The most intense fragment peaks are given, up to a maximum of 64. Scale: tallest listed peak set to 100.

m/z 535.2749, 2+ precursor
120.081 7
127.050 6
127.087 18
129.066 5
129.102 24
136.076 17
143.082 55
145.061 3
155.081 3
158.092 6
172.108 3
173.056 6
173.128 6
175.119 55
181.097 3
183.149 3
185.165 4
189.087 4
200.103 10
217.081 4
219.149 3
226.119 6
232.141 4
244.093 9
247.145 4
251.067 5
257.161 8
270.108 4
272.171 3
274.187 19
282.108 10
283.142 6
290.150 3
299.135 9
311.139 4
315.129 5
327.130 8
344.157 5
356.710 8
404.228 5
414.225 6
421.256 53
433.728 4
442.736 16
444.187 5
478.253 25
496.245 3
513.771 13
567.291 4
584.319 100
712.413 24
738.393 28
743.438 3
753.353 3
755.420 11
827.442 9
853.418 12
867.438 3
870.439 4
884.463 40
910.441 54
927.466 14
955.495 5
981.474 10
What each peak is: no assignments
First choice: no confident match
Precursor neutral mass: 1068.535 Da

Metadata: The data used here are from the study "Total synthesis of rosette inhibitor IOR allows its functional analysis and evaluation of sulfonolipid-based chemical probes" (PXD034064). Proteolysis was carried out with trypsin.